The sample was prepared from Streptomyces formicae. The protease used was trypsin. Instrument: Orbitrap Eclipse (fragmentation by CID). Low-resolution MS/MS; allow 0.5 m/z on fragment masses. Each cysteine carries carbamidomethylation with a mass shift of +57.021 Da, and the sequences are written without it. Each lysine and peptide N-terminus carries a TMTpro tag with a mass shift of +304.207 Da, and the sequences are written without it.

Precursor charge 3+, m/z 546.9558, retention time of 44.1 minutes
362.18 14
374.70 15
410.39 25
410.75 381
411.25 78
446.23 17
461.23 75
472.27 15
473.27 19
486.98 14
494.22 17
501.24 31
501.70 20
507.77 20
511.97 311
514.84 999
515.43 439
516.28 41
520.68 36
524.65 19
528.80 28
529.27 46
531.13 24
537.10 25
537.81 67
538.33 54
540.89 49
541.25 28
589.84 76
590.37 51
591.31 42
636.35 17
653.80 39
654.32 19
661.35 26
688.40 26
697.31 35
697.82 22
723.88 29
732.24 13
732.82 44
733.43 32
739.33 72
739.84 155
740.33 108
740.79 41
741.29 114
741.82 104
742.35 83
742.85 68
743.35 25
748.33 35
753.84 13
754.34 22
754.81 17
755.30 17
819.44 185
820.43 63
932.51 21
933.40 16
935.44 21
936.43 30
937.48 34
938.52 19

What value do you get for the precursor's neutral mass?
A neutral mass of 1637.846 Da follows from (m/z − 1.00728) × 3.

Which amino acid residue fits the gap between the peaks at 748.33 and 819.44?
A difference of 71.11 is observed; it matches alanine (A), residue mass 71.04.

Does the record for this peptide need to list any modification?
The answer is no.

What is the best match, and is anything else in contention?
RFPDASAEGASAR
Probability correct: 99%

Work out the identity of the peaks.
661.35 y7 | 748.33 y8 | 819.44 y9

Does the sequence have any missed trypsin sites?
1: after R1.

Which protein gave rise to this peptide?
Putative drug exporters of the RND superfamily (KY5_0283c, A0A291Q0P6), residues 62 to 74.